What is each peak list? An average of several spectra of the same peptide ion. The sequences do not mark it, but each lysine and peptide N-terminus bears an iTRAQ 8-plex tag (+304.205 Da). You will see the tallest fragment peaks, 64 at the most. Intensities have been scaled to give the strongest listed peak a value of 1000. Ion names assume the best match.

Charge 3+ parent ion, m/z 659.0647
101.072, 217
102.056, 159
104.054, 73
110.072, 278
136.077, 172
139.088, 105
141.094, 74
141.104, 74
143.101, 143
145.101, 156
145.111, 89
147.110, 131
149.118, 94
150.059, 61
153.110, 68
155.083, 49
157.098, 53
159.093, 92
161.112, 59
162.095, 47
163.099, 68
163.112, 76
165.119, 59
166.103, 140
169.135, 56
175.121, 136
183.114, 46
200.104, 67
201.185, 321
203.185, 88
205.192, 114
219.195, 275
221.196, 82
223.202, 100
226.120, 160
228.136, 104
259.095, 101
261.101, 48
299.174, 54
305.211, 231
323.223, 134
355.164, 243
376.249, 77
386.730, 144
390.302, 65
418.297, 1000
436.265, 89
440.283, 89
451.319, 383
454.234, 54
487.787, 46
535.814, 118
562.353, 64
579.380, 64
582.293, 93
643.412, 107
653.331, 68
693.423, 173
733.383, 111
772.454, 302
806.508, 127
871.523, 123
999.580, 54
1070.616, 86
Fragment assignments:
451.319  y1 +K
579.380  y2 +Q
693.423  y3 +N
806.508  y4 +L
418.297  b1 +L
643.412  b3 +PQ
772.454  b4 +E
871.523  b5 +V
999.580  b6 +Q
1070.616  b7 +A
562.353  y2-17
390.302  a1
299.174  internal VQA
355.164  internal PQE
454.234  internal PQEV
582.293  internal PQEVQ
653.331  internal PQEVQA
101.072  imm. Q
102.056  imm. E
305.211  whole tag
Proposed peptides:
#1 LPQEVQAVLNQK (99%)
Formula: C74[13C]14H151N23[15N]2O25
Protein: Probable pyruvate-flavodoxin oxidoreductase (ydbK, P52647)

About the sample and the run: In terms of species, the sample is from Escherichia coli. Ions fragmented via HCD.